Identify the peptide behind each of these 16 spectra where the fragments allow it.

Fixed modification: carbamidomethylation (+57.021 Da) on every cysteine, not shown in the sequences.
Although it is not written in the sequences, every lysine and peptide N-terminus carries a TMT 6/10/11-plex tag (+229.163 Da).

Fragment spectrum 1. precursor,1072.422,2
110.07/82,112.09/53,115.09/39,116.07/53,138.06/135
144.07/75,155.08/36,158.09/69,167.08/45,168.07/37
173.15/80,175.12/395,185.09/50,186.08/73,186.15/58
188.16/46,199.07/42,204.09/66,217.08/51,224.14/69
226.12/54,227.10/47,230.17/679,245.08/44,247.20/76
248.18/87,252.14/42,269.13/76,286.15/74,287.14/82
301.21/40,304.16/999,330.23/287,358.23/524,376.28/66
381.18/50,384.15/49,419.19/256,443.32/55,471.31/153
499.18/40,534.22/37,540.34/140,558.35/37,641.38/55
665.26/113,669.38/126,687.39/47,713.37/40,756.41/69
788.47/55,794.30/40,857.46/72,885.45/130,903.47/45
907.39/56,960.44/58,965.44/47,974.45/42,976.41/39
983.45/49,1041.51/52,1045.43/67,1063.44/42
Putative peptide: QLSES[Phospho]ESS[Phospho]LEMDDER
Confidence in the match: 0.65
Close rivals: QLSES[Phospho]ES[Phospho]SLEMDDER - 0.15; QLS[Phospho]ESESS[Phospho]LEMDDER - 0.10; QLSESES[Phospho]S[Phospho]LEMDDER - 0.05
Species: Mus musculus
What each peak is, assuming the first: Imm-R-NH3 112.09; y(1)-NH3 158.09; y(1) 175.12; int. SE-H2O 199.07; int. SE 217.08; tag ion 230.17; int. DE 245.08; y(2)-H2O 286.15; y(2)-NH3 287.14; y(2) 304.16; a(1) 330.23; b(1) 358.23; y(3) 419.19; a(2) 443.32; b(2) 471.31; y(4) 534.22; b(3)-H2O 540.34; b(3) 558.35; y(5) 665.26; b(4)-H2O 669.38; b(4) 687.39; b(5)-H3PO4 756.41; y(6) 794.30; b(6)-H3PO4 885.45; y(7) 907.39; y(8)-H3PO4 976.41

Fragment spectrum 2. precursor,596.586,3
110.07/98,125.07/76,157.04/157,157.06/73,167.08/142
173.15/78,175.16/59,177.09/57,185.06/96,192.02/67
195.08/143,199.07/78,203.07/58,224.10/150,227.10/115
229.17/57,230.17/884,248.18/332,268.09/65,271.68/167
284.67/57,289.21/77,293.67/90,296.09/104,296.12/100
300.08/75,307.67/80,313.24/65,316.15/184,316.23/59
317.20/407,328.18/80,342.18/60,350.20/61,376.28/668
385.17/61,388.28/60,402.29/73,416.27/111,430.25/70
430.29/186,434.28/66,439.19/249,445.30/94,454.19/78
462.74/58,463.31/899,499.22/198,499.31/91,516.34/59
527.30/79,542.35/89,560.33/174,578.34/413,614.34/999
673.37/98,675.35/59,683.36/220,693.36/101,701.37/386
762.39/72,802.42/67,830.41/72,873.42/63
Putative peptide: SLS[Phospho]DSES[Phospho]DDSK
Confidence in the match: 0.90
Close rivals: SLSDS[Phospho]ES[Phospho]DDSK - 0.05
Bonds covered: 6 of 10
Species: Mus musculus
What each peak is, assuming the first: int. DS-H2O 185.06; int. DS 203.07; tag ion 230.17; a(1) 289.21; b(1) 317.20; y(1) 376.28; a(2) 402.29; b(2) 430.29; y(2)-H2O 445.30; y(2) 463.31; b(3)-H3PO4 499.31; y(3)-H2O 560.33; y(3) 578.34; b(4)-H3PO4 614.34; y(4)-H2O 675.35; y(4) 693.36; b(5)-H3PO4 701.37; y(5)-H3PO4 762.39; b(6)-H3PO4 830.41

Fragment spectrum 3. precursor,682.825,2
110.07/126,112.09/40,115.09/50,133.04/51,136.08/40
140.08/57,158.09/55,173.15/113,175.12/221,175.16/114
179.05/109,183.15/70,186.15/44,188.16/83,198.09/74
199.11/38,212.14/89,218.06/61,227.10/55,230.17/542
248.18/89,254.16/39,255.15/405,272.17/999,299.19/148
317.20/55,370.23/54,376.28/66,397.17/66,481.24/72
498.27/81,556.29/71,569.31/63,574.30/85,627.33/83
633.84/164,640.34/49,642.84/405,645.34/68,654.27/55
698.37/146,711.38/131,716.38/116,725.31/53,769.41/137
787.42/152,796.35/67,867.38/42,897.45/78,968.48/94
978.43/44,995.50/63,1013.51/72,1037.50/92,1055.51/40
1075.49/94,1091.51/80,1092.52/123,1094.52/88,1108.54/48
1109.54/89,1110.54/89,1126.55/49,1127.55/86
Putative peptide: S[Phospho]AGEAAAPEPR
Confidence in the match: 0.99
Bonds covered: 8 of 10
Species: Mus musculus
What each peak is: Imm-R-NH3 112.09; y(1)-NH3 158.09; y(1) 175.12; int. PE-CO 199.11; int. PE 227.10; tag ion 230.17; y(2)-H2O 254.16; y(2)-NH3 255.15; y(2) 272.17; b(2)-H3PO4 370.23; b(1) 397.17; y(4)-NH3 481.24; y(4) 498.27; b(4)-H3PO4 556.29; y(5) 569.31; b(5)-H3PO4 627.33; precursor-H3PO4++ 633.84; y(6) 640.34; b(4) 654.27; b(6)-H3PO4 698.37; y(7) 711.38; b(5) 725.31; b(7)-H3PO4 769.41; b(6) 796.35; b(7) 867.38; y(9) 897.45; y(10) 968.48; b(9)-H3PO4 995.50

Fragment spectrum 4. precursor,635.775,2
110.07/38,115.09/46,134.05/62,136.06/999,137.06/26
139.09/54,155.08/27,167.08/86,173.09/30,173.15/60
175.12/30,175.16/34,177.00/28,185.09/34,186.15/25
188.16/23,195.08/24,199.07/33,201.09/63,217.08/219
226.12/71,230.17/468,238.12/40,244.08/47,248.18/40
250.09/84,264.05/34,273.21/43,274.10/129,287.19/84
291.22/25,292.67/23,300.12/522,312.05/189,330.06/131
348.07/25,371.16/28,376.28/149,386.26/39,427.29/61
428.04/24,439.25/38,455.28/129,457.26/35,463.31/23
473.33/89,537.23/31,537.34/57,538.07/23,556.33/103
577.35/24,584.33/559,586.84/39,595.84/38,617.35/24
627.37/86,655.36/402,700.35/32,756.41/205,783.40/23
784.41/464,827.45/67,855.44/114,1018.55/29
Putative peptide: GPAEAEATT[Phospho]D
Confidence in the match: 0.70
Close rivals: GPAEAEAT[Phospho]TD - 0.30
Species: Mus musculus
What each peak is, assuming the first: y(1) 134.05; y(2)-H3PO4 217.08; tag ion 230.17; b(1) 287.19; a(3) 427.29; b(3) 455.28; a(4) 556.33; b(4) 584.33; a(5) 627.37; b(5) 655.36; a(6) 756.41; b(6) 784.41; a(7) 827.45; b(7) 855.44

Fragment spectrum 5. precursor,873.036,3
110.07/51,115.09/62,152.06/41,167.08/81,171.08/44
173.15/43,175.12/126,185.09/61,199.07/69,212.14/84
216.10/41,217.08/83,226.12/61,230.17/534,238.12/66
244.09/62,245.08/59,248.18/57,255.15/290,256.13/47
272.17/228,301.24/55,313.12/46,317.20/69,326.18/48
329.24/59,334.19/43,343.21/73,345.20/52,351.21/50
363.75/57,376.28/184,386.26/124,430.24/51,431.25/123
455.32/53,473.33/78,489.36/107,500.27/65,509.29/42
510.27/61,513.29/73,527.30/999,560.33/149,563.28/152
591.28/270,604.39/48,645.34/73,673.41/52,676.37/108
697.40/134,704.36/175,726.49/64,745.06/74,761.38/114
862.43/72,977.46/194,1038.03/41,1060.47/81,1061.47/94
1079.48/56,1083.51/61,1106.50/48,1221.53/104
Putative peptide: SNCLGTDEDSQDS[Phospho]SDGIPSAPR
Confidence in the match: 0.45
Close rivals: SNCLGTDEDSQDSS[Phospho]DGIPSAPR - 0.45; SNCLGTDEDS[Phospho]QDSSDGIPSAPR - 0.10
Species: Mus musculus
What each peak is, assuming the first: int. PS-H2O 167.08; y(1) 175.12; int. PS 185.09; int. TD-H2O 199.07; int. SQ 216.10; int. TD 217.08; tag ion 230.17; int. PSA-H2O 238.12; int. QD 244.09; int. DE 245.08; y(2)-NH3 255.15; int. PSA 256.13; y(2) 272.17; b(1) 317.20; y(3)-NH3 326.18; y(3) 343.21; y(4) 430.24; b(2) 431.25; y(5)-H2O 509.29; y(5)-NH3 510.27; y(5) 527.30; a(3) 563.28; b(3) 591.28; a(4) 676.37; y(7) 697.40; b(4) 704.36; b(5) 761.38; b(6) 862.43; b(7) 977.46; y(11)-H3PO4 1083.51; b(8) 1106.50; b(9) 1221.53

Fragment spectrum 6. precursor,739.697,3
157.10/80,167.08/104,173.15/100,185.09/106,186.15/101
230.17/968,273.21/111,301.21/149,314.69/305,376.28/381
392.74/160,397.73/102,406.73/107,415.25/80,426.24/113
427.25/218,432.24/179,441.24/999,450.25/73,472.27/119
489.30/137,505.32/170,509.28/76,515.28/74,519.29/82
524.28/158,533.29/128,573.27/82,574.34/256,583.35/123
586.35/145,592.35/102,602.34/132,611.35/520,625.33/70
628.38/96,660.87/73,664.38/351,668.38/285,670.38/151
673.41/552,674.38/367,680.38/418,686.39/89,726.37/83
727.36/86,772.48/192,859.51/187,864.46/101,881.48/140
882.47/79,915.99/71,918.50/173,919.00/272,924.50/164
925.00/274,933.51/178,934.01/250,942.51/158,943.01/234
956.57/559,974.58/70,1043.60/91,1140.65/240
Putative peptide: AGGGRPSS[Phospho]PSPSVVS[Phospho]EK
Confidence in the match: 0.80
Close rivals: AGGGRPS[Phospho]SPSPSVVS[Phospho]EK - 0.20
Species: Mus musculus
What each peak is, assuming the first: int. PS-CO 157.10; int. PS-H2O 167.08; int. PS 185.09; tag ion 230.17; a(1) 273.21; b(1) 301.21; b(5)++ 314.69; y(1) 376.28; b(7)-H2O++ 397.73; b(7)++ 406.73; b(3) 415.25; b(8)-H3PO4++ 441.24; b(4) 472.27; y(2) 505.32; b(10)-H3PO4++ 533.29; b(10)-H2O++ 573.27; y(3)-H3PO4 574.34; b(5)-NH3 611.35; b(12)-H3PO4++ 625.33; b(5) 628.38; y(4)-H3PO4 673.41; y(5)-H3PO4 772.48; y(6)-H3PO4 859.51; b(8)-H3PO4 881.48; b(8)-H3PO4 13C 882.47; y(7)-H3PO4 956.57; y(8)-H3PO4 1043.60; y(9)-H3PO4 1140.65

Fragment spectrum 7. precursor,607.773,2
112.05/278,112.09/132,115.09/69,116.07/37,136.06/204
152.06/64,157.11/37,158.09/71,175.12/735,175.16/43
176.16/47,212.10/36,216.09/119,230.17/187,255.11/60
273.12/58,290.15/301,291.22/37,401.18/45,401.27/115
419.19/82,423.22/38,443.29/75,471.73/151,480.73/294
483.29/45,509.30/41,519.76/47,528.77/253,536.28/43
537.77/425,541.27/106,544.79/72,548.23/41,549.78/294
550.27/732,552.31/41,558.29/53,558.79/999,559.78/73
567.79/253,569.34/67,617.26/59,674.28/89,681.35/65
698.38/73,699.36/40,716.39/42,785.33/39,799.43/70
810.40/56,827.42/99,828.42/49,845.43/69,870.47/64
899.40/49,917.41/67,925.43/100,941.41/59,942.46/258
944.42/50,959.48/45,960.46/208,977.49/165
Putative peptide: GRGS[Phospho]EEDR
Confidence in the match: 0.99
Bonds covered: 5 of 7
Species: Mus musculus
What each peak is: Imm-R-NH3 112.09; y(1)-H2O 157.11; y(1)-NH3 158.09; y(1) 175.12; tag ion 230.17; y(2)-NH3 273.12; y(2) 290.15; y(3)-H2O 401.18; y(3) 419.19; b(2) 443.29; b(7)-H3PO4++ 471.73; b(3)-NH3 483.29; y(4) 548.23; precursor-H3PO4++ 558.79; b(4)-H3PO4 569.34; y(5)-H3PO4 617.26; y(6)-H3PO4 674.28; b(5)-H3PO4 698.38; b(6)-H3PO4 827.42; b(6)-H3PO4 13C 828.42; b(7)-H3PO4 942.46

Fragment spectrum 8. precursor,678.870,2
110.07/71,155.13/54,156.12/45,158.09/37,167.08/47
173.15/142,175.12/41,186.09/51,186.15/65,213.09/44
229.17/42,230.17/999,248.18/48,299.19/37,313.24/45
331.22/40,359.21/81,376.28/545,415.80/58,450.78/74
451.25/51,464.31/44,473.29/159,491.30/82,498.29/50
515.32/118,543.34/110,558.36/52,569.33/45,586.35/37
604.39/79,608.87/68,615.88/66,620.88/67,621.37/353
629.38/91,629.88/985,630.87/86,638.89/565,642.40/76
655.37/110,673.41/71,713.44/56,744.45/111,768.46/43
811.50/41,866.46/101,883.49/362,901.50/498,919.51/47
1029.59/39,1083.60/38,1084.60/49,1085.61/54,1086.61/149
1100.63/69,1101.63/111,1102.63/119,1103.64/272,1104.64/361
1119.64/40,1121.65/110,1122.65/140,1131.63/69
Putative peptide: ERAS[Phospho]LDK
Confidence in the match: 0.90
Bonds covered: 6 of 6
What each peak is: tag ion 230.17; a(1) 331.22; b(1) 359.21; y(1) 376.28; y(6)-H3PO4++ 450.78; y(2)-H2O 473.29; y(2) 491.30; b(2)-NH3 498.29; b(2) 515.32; a(3) 558.36; b(3)-NH3 569.33; b(3) 586.35; y(3) 604.39; precursor-H3PO4++ 629.88; b(4)-H3PO4 655.37; y(4)-H3PO4 673.41; y(5)-H3PO4 744.45; b(5)-H3PO4 768.46; b(6)-H3PO4 883.49

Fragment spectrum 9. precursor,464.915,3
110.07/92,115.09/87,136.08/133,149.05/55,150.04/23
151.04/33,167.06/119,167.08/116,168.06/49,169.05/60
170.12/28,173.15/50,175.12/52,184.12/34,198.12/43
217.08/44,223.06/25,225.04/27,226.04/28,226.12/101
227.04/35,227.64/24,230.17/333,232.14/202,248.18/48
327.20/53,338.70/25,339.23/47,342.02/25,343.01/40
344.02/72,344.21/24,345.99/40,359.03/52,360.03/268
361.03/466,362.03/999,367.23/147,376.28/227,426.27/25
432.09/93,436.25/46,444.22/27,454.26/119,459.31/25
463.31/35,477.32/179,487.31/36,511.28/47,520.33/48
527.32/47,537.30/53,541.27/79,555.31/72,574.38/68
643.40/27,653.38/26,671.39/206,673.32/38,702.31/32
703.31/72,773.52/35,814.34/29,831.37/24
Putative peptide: HSTPS[Phospho]PTK
Confidence in the match: 0.95
Bonds covered: 6 of 7
Species: Mus musculus
What each peak is: Imm-H 110.07; b(1)++ 184.12; b(2)++ 227.64; tag ion 230.17; a(1) 339.23; b(1) 367.23; y(1) 376.28; a(2) 426.27; b(2)-H2O 436.25; b(2) 454.26; y(2)-H2O 459.31; y(2) 477.32; a(3) 527.32; b(3)-H2O 537.30; b(3) 555.31; y(3) 574.38; y(4)-H3PO4 643.40

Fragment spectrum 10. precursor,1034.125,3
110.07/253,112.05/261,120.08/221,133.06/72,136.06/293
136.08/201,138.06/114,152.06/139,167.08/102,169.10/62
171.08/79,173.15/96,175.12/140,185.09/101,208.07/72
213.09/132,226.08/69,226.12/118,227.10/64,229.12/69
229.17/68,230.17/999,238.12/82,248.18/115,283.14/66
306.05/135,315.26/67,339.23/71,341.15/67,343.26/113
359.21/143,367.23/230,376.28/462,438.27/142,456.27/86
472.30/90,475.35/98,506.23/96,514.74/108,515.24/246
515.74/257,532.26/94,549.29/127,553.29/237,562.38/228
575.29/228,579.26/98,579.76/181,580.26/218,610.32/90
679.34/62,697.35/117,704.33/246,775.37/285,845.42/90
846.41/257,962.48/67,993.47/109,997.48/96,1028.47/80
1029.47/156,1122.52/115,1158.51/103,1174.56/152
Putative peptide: unidentified

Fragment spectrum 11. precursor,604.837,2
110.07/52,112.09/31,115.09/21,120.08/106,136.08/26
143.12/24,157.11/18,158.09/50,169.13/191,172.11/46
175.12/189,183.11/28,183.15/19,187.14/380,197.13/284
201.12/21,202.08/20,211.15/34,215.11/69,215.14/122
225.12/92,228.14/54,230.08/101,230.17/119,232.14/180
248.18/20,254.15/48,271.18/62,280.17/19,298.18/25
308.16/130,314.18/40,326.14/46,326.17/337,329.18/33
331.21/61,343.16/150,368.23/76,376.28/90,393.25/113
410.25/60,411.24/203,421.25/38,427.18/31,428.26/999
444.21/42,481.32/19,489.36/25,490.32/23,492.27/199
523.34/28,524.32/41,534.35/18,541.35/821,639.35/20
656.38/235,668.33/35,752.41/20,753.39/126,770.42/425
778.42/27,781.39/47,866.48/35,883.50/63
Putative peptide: TIS[Phospho]GIPRR
Confidence in the match: 0.65
Close rivals: T[Phospho]ISGIPRR - 0.25
What each peak is, assuming the first: Imm-R-NH3 112.09; y(1)-H2O 157.11; y(1)-NH3 158.09; y(1) 175.12; y(4)++ 271.18; y(2)-NH3 314.18; b(1) 331.21; y(3)-H2O 410.25; y(3)-NH3 411.24; y(3) 428.26; y(4)-H2O 523.34; y(4)-NH3 524.32; y(4) 541.35; b(4) 668.33; a(5) 753.39; b(5) 781.39

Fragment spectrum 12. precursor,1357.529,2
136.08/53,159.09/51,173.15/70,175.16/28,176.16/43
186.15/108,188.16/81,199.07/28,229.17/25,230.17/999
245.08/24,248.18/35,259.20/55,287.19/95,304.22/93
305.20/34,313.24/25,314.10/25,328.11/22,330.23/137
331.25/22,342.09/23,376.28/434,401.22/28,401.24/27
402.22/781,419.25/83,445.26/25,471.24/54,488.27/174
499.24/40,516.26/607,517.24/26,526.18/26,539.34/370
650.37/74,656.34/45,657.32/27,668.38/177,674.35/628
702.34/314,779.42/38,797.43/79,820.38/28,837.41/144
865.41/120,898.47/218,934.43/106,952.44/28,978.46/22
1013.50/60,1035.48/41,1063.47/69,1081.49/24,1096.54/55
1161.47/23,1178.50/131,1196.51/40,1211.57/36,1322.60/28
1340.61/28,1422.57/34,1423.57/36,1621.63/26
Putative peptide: GDNWYS[Phospho]EDEDT[Phospho]DTEEYK
Confidence in the match: 0.99
Bonds covered: 11 of 16
Species: Mus musculus
What each peak is: Imm-Y 136.08; Imm-W 159.09; tag ion 230.17; int. ED 245.08; a(1) 259.20; b(1) 287.19; y(1) 376.28; b(2) 402.22; a(3) 488.27; b(3)-NH3 499.24; b(3) 516.26; y(2) 539.34; y(3)-H2O 650.37; y(3) 668.38; a(4) 674.35; b(4) 702.34; y(4)-H2O 779.42; y(4) 797.43; a(5) 837.41; b(5) 865.41; y(5) 898.47; b(6)-H3PO4 934.43; y(6) 1013.50; b(7)-H3PO4 1063.47; y(7)-H3PO4 1096.54; b(8)-H3PO4 1178.50; y(8)-H3PO4 1211.57; y(9)-H3PO4 1340.61; b(10)-H3PO4 1422.57; b(10)-H3PO4 13C 1423.57

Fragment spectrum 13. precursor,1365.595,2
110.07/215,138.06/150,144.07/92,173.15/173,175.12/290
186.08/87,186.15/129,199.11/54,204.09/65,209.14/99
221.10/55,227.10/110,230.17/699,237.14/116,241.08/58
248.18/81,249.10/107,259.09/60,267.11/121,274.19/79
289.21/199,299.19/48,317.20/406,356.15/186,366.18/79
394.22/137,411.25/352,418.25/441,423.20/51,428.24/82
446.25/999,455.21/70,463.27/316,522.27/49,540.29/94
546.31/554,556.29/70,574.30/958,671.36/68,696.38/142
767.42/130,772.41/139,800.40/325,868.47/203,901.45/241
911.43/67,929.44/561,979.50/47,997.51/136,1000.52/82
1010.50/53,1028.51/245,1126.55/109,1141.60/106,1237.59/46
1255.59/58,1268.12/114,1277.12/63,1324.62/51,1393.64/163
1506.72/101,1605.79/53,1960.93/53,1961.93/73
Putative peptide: SEQPEEVLS[Phospho]S[Phospho]EEETAGVEHVR
Confidence in the match: 0.99
Bonds covered: 18 of 20
Species: Mus musculus
What each peak is: Imm-H 110.07; y(1) 175.12; int. PE-CO 199.11; int. HV-CO 209.14; int. PE 227.10; tag ion 230.17; int. HV 237.14; int. EE-H2O 241.08; int. EH-H2O 249.10; int. EE 259.09; int. EH 267.11; y(2) 274.19; a(1) 289.21; b(1) 317.20; int. PEE 356.15; int. VEH 366.18; y(3)-NH3 394.22; y(3) 411.25; a(2) 418.25; int. GVEH 423.20; b(2)-H2O 428.24; b(2) 446.25; int. PEEV 455.21; y(4) 540.29; a(3) 546.31; b(3)-H2O 556.29; b(3) 574.30; b(4) 671.36; y(6) 696.38; y(7) 767.42; a(5) 772.41; b(5) 800.40; y(8) 868.47; a(6) 901.45; b(6)-H2O 911.43; b(6) 929.44; y(9)-H2O 979.50; y(9) 997.51; a(7) 1000.52; b(7)-H2O 1010.50; b(7) 1028.51; y(10) 1126.55; b(8) 1141.60; y(11)-H2O 1237.59; y(11) 1255.59; y(12)-H3PO4 1324.62

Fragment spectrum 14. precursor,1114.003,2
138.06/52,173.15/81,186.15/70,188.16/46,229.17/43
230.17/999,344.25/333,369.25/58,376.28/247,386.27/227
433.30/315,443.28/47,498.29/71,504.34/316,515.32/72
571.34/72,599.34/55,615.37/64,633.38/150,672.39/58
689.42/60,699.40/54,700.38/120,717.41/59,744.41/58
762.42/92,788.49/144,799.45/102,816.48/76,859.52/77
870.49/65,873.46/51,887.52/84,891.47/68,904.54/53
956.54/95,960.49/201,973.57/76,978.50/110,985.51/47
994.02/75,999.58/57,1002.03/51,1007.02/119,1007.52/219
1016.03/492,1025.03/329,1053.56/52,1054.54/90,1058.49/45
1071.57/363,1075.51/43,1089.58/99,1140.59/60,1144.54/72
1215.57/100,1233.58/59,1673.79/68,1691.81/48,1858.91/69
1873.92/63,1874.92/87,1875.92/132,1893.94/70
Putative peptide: RETTVAS[Phospho]DS[Phospho]EEEAGK
Confidence in the match: 0.99
Bonds covered: 11 of 14
Species: Mus musculus
What each peak is: tag ion 230.17; y(1) 376.28; b(1) 386.27; y(2) 433.30; b(2)-NH3 498.29; y(3) 504.34; b(2) 515.32; b(3)-NH3 599.34; y(4)-H2O 615.37; y(4) 633.38; a(4) 689.42; b(4)-H2O 699.40; b(4)-NH3 700.38; b(4) 717.41; y(5)-H2O 744.41; y(5) 762.42; a(5) 788.49; b(5)-NH3 799.45; b(5) 816.48; a(6) 859.52; b(6)-NH3 870.49; y(6)-H2O 873.46; b(6) 887.52; y(6) 891.47; b(7)-H3PO4 956.54; y(7)-H3PO4 960.49; b(8)-H3PO4 1071.57; y(8)-H3PO4 1075.51

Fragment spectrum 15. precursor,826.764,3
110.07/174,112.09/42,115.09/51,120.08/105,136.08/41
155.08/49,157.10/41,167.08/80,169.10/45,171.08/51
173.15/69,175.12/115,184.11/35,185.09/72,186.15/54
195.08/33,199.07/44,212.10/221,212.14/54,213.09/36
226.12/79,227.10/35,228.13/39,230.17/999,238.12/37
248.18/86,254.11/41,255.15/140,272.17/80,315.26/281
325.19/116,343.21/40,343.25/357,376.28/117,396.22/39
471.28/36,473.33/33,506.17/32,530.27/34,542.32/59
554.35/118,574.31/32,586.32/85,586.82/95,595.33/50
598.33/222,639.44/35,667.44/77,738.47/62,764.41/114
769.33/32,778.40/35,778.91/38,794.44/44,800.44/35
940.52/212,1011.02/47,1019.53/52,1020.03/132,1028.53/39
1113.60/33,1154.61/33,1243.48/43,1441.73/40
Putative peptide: LPNLASPSAEGPPRPS[Phospho]PGTAPR
Confidence in the match: 0.95
Bonds covered: 8 of 21
Species: Mus musculus
What each peak is: Imm-R-NH3 112.09; y(1) 175.12; tag ion 230.17; y(2)-NH3 255.15; y(2) 272.17; a(1) 315.26; int. PNL 325.19; y(3) 343.21; b(1) 343.25; int. PNLA 396.22; b(3) 554.35; y(12)-H3PO4++ 586.32; y(12)-H3PO4++ 13C 586.82; y(6) 598.33; a(4) 639.44; b(4) 667.44; b(5) 738.47; y(8)-H3PO4 764.41; y(16)-H3PO4++ 778.40; y(16)-H3PO4++ 13C 778.91; b(14)-NH3++ 800.44; b(17)-H3PO4++ 940.52

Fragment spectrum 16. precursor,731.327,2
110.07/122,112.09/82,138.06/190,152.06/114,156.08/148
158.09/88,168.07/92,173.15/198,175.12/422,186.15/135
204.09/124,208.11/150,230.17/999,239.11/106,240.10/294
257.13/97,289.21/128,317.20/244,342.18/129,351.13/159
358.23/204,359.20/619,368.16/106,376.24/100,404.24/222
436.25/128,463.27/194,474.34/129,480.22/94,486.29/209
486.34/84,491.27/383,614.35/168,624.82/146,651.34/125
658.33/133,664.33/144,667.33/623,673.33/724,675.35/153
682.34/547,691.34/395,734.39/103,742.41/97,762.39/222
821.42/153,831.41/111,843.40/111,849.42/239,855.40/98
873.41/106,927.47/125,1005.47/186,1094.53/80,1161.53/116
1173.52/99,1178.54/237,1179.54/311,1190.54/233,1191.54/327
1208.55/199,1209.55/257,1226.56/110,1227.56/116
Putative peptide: SSSPSSSSS[Phospho]PSR
Confidence in the match: 0.90
Bonds covered: 8 of 11
Species: Mus musculus
What each peak is: Imm-R-NH3 112.09; y(1)-NH3 158.09; y(1) 175.12; tag ion 230.17; a(1) 289.21; b(1) 317.20; y(3)-NH3 342.18; y(3) 359.20; a(2) 376.24; b(2) 404.24; a(3) 463.27; b(3) 491.27; b(5) 675.35; precursor-H3PO4++ 682.34; a(6) 734.39; b(6) 762.39; a(7) 821.42; b(7)-H2O 831.41; b(7) 849.42; y(9)-H3PO4 873.41; b(9)-H3PO4 1005.47

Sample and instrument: The origin of the sample is Mus musculus. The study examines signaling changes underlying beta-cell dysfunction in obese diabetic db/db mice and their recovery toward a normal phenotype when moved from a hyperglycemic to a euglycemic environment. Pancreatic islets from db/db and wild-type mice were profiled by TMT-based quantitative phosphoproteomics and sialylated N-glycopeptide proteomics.